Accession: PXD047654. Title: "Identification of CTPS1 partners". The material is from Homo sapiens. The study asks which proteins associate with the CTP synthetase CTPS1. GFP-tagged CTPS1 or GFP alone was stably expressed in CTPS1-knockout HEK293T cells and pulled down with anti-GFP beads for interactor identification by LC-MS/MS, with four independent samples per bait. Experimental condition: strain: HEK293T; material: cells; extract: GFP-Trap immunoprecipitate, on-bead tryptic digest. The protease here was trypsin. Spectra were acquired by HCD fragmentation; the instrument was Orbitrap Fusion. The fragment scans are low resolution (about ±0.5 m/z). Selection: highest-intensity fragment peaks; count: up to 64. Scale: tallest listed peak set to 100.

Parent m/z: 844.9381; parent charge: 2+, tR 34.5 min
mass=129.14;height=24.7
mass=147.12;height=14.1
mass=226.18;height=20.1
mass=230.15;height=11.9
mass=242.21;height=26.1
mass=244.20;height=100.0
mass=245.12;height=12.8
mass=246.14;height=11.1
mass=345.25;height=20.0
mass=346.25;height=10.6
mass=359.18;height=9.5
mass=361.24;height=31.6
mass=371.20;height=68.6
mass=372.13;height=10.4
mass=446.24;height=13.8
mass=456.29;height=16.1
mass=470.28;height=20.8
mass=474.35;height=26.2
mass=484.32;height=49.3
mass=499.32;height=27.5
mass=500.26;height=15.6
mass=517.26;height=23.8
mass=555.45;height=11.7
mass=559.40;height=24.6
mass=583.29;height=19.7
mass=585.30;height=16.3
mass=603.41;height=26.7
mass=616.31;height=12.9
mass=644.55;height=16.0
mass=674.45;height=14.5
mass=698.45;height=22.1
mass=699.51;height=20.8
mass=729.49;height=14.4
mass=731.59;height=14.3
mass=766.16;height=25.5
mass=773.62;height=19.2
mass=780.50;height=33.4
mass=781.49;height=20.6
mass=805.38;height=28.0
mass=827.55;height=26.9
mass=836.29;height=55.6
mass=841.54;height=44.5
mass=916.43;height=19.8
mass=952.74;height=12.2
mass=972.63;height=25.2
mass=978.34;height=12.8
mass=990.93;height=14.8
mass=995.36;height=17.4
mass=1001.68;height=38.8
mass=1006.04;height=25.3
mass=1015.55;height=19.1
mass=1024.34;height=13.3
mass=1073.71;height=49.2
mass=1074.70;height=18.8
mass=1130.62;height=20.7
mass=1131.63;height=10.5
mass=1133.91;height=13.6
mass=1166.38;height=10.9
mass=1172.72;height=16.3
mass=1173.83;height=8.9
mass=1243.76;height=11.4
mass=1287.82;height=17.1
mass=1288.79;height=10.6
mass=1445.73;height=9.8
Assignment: ASNEDVTKAVDITTPK (very high, 99%)
Modified residues: none
Formula: C71H121N19O28
Calculated monoisotopic mass: 1687.8628 Da
Mass error: -0.7 ppm
Species: Homo sapiens
Precursor neutral mass: 1687.862 Da
Order not fixed by the main ion series: A1-S2, N3-E4, K8-A9
Matched peaks: 244.20 is y2; 836.29 is precursor-H2O++; 1073.71 is y10; 499.32 is b5-H2O; 766.16 is y14++; 972.63 is y9; 129.14 is y1-H2O; 559.40 is y5; 517.26 is b5; 1130.62 is b11; 226.18 is y2-H2O; 345.25 is y3; 916.43 is b9; 773.62 is y7; 1015.55 is b10; 1074.70 is y10 isotope; 1287.82 is y12; 1172.72 is y11; 644.55 is y12++; 674.45 is y6; 147.12 is y1; 446.24 is y4; 616.31 is b6; 1243.76 is b12; 1288.79 is y12 isotope; 1131.63 is b11 isotope; 1445.73 is b14; 1173.83 is y11 isotope